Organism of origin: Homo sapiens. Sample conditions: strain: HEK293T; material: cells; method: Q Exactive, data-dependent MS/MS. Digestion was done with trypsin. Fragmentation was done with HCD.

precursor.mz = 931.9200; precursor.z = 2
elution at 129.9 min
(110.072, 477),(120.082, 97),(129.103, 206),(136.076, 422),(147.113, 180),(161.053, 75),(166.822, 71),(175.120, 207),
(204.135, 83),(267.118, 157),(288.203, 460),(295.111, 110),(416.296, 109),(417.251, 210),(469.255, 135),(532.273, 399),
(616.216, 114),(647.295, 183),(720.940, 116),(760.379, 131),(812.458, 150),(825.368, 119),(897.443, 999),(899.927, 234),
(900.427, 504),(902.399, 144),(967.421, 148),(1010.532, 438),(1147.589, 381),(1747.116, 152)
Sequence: M(+15.99)FYEEHLHLDDEIR
How sure: highly likely, 90%
Other contenders: none found
PTMs: oxidation on M1 | Calculated mass: 1861.8305 Da | Precursor error: -2.7 ppm | Bond coverage: 10 of 13 | Protein: Acireductone dioxygenase (ADI1, Q9BV57) | Species: Homo sapiens | Neutral mass: 1861.825 Da | Order not fixed by the main ion series: M1-F2, Y3-E5
Peak assignments:
* 110.072 = immonium H
* 120.082 = immonium F
* 136.076 = immonium Y
* 175.120 = y1
* 267.118 = a2
* 288.203 = y2
* 295.111 = b2
* 417.251 = y3
* 532.273 = y4
* 647.295 = y5
* 760.379 = y6
* 897.443 = y7
* 899.927 = precursor-CH4SO++
* 900.427 = precursor-CH4SO++ isotope
* 1010.532 = y8
* 1147.589 = y9